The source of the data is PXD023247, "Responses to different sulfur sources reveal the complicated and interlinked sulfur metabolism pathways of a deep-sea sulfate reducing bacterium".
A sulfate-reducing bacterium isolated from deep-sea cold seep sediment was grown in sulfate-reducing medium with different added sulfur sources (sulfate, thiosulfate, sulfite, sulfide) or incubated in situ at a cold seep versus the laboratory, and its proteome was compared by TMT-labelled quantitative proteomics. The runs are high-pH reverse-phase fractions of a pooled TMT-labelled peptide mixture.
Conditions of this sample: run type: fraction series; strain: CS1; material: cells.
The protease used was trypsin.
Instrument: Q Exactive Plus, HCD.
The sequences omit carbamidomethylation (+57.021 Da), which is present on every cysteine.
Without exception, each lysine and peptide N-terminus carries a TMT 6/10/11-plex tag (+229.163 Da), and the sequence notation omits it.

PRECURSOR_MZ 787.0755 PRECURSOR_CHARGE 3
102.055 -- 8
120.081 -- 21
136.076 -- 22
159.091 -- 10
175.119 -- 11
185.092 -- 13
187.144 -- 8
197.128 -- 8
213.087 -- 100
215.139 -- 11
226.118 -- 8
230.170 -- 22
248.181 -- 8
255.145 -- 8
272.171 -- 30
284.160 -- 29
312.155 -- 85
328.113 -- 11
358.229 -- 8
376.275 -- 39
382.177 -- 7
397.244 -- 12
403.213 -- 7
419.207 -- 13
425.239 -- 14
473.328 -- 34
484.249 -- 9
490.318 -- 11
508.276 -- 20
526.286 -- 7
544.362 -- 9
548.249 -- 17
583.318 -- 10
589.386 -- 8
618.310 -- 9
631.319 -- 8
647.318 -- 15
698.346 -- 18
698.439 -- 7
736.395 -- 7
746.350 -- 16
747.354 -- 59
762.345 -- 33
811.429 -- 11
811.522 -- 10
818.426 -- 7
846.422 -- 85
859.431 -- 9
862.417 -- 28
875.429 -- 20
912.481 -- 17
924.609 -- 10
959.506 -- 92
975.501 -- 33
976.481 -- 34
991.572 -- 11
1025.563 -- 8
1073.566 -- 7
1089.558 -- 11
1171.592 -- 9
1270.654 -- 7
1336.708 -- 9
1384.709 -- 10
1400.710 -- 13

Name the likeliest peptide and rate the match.
QMEEVIPDVLTLDVEM[+15.9949]PR
Conf.: firm, 99%
Could also be: none

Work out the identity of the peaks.
y1 +R	175.119
y2 +P	272.171
y3 +M[+15.9949]	419.207
y4 +E	548.249
y5 +V	647.318
y6 +D	762.345
y7 +L	875.429
y8 +T	976.481
y9 +L	1089.558
y12 +PDV	1400.710
b1 +Q	358.229
b3 +ME	618.310
b4 +E	747.354
b5 +V	846.422
b6 +I	959.506
b8 +PD	1171.592
b9 +V	1270.654
y2-NH3	255.145
y4-CH4SO	484.249
y5-CH4SO	583.318
y6-CH4SO	698.346
y7-CH4SO	811.429
y8-CH4SO	912.481
y9-CH4SO	1025.563
y12-CH4SO	1336.708
a5	818.426
internal-PDV	312.155
internal-VIPD	425.239
internal-PDVLT	526.286
E immonium	102.055
tag ion	230.170

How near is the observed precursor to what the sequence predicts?
Taking 787.0744 as the calculated m/z, the error equals +1.4 ppm.

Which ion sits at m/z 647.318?
The peak at m/z 647.318 comes from y5, that is, the last 5 residues (VEMPR), charge 1+.

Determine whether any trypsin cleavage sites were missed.
No missed sites.